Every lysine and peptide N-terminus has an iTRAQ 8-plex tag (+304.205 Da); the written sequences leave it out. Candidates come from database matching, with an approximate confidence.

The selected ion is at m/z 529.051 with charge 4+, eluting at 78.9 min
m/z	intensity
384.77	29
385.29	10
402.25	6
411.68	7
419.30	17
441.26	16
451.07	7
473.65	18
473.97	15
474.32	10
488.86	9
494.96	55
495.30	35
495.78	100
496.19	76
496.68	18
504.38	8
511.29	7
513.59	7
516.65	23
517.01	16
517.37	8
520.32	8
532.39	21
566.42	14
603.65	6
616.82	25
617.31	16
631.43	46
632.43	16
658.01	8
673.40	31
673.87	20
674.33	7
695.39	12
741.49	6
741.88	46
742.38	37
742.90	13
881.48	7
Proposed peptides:
1) NLVHIITHGEEKD [99%]
Modified residues: only the fixed ones
Monoisotopic mass: 2112.1789 Da
Annotated peaks:
384.77	29	b_4++
385.29	10	?
402.25	6	?
411.68	7	?
419.30	17	b_1
441.26	16	y_5++ or b_5++
451.07	7	?
473.65	18	b_10+++
473.97	15	?
474.32	10	?
488.86	9	b_6-H2O++
494.96	55	y_10+++
495.30	35	?
495.78	100	?
496.19	76	?
496.68	18	?
504.38	8	a_2
511.29	7	?
513.59	7	?
516.65	23	?
517.01	16	?
517.37	8	?
520.32	8	?
532.39	21	b_2
566.42	14	y_2
603.65	6	?
616.82	25	y_8++ or b_8++
617.31	16	?
631.43	46	b_3
632.43	16	b_3 iso1
658.01	8	?
673.40	31	y_9++
673.87	20	?
674.33	7	?
695.39	12	y_3
741.49	6	?
741.88	46	y_10++
742.38	37	?
742.90	13	?
881.48	7	y_5

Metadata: Biological source: Rattus norvegicus. Experimental condition: strain: Sprague Dawley; material: primary neonatal cardiomyocytes; treatment: anti-Flag immunoprecipitation; medium: DMEM/F12 with 10% fetal bovine serum; mixed conditions: 3 Flag-MEF2A transfected and 3 non-transfected control IPs. Proteolytic enzyme: trypsin. Instrument: Orbitrap Fusion (fragmentation by CID). Fragments were measured at unit resolution, so match them within 0.5 m/z.